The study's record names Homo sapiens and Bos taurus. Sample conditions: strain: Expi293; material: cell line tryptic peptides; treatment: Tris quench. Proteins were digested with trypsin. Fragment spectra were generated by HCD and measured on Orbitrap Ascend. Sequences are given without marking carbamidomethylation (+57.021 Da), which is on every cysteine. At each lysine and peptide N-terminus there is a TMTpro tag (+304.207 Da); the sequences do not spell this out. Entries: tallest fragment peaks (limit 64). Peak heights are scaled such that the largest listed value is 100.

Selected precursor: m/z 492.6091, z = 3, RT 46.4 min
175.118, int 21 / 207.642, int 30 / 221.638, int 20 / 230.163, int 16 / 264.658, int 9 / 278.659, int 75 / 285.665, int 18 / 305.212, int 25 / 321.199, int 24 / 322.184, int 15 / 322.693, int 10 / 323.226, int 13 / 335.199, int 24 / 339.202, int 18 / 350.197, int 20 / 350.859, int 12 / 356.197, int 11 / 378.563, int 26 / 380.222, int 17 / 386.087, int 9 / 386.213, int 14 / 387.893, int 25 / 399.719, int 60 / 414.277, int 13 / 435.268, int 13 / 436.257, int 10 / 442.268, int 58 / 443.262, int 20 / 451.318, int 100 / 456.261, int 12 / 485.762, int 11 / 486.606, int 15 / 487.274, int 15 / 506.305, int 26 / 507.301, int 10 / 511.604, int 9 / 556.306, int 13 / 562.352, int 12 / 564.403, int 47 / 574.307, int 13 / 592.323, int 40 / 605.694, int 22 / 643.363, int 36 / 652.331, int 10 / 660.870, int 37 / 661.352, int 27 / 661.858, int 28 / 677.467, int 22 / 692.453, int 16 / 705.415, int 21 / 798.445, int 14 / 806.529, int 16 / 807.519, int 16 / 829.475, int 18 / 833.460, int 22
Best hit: EGTLQHAFLR [high]
Mods: only the fixed ones
Precursor mass error: -11.0 ppm
Explained intensity: 22%
Residues whose order the peaks leave open: E1-T3, F8-L9
Fragment ions:
m/z 175.118: y1
m/z 435.268: y3
m/z 506.305: y4
m/z 643.363: y5
m/z 322.184: y5++
m/z 386.213: y6++
m/z 592.323: b3
m/z 705.415: b4
m/z 833.460: b5
m/z 485.762: b6++
m/z 574.307: b3-H2O
m/z 486.606: precursor-H2O+++
m/z 305.212: intact tag